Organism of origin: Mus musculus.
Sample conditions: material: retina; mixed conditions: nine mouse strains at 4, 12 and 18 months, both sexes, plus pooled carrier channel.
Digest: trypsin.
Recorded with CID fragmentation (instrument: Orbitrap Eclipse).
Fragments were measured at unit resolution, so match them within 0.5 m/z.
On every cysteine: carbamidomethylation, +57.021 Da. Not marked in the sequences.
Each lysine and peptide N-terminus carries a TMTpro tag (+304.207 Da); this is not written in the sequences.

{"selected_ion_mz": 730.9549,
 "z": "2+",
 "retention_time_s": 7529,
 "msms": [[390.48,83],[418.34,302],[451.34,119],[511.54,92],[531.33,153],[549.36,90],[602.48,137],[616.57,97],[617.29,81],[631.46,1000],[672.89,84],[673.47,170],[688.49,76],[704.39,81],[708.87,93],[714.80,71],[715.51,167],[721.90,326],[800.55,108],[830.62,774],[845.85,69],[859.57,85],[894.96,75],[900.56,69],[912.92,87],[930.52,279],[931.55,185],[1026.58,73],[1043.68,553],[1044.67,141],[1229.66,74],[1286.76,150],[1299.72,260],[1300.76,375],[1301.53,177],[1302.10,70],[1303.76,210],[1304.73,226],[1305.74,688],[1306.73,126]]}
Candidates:
* LLALDTLLER (confident)
Modified residues: only the fixed ones
Monoisotopic mass: 1459.8935 Da
Error: +1.2 ppm
Explained intensity: 50%
Backbone bonds with an ion: 7 of 9
Protein match: tRNA (32-2'-O)-methyltransferase regulator THADA (Thada, A8C756)
Residues: 1550-1559
Taxon: Mus musculus
Neutral mass: 1459.895 Da
Order not shown by the fragments: T6-L7, L8-E9
Peaks accounted for:
ion	m/z
b1	418.34
b2	531.33
b3	602.48
y5	631.46
b4	715.51
parent-H2O^2+	721.90
b5	830.62
y7	859.57
y8	930.52
y9	1043.68
b7	1044.67
b9	1286.76